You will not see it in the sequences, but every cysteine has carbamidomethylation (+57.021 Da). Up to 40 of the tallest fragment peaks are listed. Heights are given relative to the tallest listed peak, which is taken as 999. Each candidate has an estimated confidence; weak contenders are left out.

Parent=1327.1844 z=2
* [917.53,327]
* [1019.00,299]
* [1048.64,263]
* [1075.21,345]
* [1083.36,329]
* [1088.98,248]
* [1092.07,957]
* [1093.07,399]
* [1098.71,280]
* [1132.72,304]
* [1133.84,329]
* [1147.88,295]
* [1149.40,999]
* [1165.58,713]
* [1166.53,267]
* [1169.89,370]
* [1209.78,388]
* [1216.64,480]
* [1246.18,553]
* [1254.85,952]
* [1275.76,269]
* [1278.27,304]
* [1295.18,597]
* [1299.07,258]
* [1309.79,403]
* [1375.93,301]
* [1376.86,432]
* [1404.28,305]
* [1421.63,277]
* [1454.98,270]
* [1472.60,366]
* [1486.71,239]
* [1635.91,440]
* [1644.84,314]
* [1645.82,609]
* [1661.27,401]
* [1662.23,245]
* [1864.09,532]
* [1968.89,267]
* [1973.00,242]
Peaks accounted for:
1149.40	y10
1278.27	y11 +E
1644.84	y14 +RPI
1299.07	y23++
1165.58	b11
1486.71	b14-H2O
1166.53	b11 iso1
Call: GSIVDPLNNVRPIELNNFLSQDAQ
Match confidence: very likely
Mods: none
Elemental formula: C115H185N33O39
Protein match: acetyl-CoA C-acyltransferase (KP509_09G065900, A0A8T2U218)
Species: Ceratopteris richardii
Neutral mass: 2652.354 Da
Stretches of unproven order: S2-V10, P12-I13, L15-Q24

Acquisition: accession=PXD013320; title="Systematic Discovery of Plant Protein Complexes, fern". Material from Ceratopteris richardii was analysed. The sample: run type: fraction series; material: frond extract; extract: native extract, size exclusion chromatography. The digesting enzyme was trypsin. Source instrument: Orbitrap Fusion. Fragment masses are of low resolution, good to about 0.5 m/z.